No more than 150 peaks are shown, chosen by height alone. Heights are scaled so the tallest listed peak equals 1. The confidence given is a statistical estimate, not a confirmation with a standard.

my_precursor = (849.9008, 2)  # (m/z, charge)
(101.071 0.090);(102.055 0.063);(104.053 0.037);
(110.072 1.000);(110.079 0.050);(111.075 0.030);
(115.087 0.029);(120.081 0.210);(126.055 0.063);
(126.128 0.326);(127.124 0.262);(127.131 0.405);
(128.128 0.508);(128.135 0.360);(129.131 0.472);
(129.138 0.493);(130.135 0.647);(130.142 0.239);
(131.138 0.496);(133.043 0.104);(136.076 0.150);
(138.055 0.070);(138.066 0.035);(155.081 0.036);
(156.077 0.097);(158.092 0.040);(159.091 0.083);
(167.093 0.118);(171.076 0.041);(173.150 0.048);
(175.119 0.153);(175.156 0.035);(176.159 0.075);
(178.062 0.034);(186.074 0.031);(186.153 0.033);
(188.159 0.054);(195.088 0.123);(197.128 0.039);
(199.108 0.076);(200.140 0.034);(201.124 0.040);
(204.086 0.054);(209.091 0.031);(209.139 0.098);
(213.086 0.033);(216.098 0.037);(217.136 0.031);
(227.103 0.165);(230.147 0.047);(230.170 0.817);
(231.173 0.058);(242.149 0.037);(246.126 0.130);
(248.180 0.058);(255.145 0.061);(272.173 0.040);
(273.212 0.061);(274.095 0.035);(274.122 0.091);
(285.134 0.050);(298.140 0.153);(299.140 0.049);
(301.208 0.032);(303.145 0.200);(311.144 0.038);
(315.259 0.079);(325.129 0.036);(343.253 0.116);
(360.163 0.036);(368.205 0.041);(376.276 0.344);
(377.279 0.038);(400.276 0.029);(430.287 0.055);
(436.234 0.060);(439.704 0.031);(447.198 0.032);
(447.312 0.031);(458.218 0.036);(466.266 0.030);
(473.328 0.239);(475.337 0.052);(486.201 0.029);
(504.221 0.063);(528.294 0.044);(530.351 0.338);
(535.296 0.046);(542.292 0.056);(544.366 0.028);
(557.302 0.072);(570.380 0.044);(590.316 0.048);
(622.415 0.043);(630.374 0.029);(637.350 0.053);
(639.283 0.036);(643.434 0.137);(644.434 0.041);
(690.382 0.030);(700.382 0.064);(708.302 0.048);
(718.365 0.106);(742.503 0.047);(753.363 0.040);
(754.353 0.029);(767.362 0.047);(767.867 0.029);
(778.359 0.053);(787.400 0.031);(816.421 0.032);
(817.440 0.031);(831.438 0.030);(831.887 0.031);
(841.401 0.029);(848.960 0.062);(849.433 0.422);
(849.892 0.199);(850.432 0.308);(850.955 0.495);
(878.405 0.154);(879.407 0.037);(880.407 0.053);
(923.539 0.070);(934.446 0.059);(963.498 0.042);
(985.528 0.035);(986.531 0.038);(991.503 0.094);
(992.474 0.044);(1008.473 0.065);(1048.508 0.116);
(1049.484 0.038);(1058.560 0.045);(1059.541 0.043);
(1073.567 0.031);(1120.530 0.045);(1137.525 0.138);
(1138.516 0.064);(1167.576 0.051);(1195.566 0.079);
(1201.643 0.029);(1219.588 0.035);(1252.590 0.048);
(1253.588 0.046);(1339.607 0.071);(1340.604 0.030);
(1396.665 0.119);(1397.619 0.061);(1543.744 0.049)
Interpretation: [+229.1629]-LSC[+57.0215]QC[+57.0215]LGFGSGHF
Confidence in the match: high, 99%
Other possibilities: none
Modified residues: a TMT 6/10/11-plex tag on the N-terminus, carbamidomethylation on C3 and carbamidomethylation on C5; Theoretical neutral mass: 1697.7857 Da; Mass error: +0.8 ppm; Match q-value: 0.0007; Specificity: one end was not made by the enzyme; Residues whose order the peaks leave open: none
Fragment ions:
110.072 imm(H)
230.170 tag ion
130.135 reporter ion
128.128 reporter ion
131.138 reporter ion
129.138 reporter ion
129.131 reporter ion
127.131 reporter ion
128.135 reporter ion
126.128 reporter ion
127.124 reporter ion
130.142 reporter ion
120.081 imm(F)
303.145 y2
878.405 b5
1396.665 b11
1048.508 b7
343.253 b1
718.365 b4
133.043 imm(C(cam))
991.503 b6
101.071 imm(Q)
1195.566 b8
315.259 a1
1339.607 b10
504.221 y5
231.173 tag ion isotope
430.287 b2
1167.576 a8
285.134 y2-H2O
590.316 b3
708.302 y7
1252.590 b9
767.362 b12++
1253.588 b9 isotope
963.498 a6
879.407 b5 isotope
360.163 y3
447.198 y4
111.075 imm(H) isotope
1340.604 b10 isotope
690.382 a4
841.401 prec-NH3++
767.867 b12++ isotope
486.201 y5-H2O

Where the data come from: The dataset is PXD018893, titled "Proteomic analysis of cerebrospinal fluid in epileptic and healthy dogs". The sample is from Canis lupus familiaris. CSF proteins (35 µg) reduced, alkylated, acetone-precipitated, trypsin-digested, TMT sixplex labelled with pooled internal standard; nanoLC on 50 cm PepMap C18, 120 min gradient, Q Exactive Plus positive mode DDA Top8 with HCD. The sample: material: cerebrospinal fluid. Proteins were proteolysed with trypsin. Data acquired on Q Exactive Plus.